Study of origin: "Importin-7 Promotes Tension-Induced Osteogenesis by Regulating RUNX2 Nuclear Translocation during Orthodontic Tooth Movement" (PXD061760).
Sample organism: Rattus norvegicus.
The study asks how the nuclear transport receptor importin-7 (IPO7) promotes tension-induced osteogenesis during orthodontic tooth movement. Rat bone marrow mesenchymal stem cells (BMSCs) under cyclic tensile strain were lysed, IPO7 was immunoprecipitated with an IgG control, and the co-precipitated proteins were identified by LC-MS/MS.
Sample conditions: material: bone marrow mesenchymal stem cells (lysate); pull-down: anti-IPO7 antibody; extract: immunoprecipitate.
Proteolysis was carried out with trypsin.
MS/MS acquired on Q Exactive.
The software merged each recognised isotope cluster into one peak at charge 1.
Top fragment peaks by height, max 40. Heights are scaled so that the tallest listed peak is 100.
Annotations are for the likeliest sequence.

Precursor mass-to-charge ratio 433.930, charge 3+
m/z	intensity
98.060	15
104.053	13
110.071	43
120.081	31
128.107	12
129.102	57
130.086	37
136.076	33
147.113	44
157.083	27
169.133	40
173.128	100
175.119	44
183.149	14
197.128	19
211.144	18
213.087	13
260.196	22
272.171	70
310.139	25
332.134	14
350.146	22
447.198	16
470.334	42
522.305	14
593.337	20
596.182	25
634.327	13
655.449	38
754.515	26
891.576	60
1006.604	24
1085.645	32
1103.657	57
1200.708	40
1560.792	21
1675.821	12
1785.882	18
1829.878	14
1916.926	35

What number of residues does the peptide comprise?
12 amino acid residues.

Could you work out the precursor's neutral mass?
(m/z − 1.00728) × 3 = 1298.768 Da.

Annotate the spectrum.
[(147.113, "y(1) +K"), (260.196, "y(2) +L"), (470.334, "y(4) +PL"), (655.449, "y(6) +GK"), (754.515, "y(7) +V"), (891.576, "y(8) +H"), (1006.604, "y(9) +N[Deamidated]"), (1103.657, "y(10) +P"), (1200.708, "y(11) +P"), (197.128, "b(2) +VP"), (129.102, "y(1)-H2O"), (130.086, "y(1)-NH3"), (169.133, "a(2)"), (183.149, "int. PL-CO"), (211.144, "int. PL"), (213.087, "int. PN[Deamidated]"), (310.139, "int. PPN[Deamidated]"), (350.146, "int. PN[Deamidated]H"), (447.198, "int. PPN[Deamidated]H"), (634.327, "int. PN[Deamidated]HVGK"), (110.071, "Imm-H")]

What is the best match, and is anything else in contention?
1. VPPN[Deamidated]HVGKPLLK | confident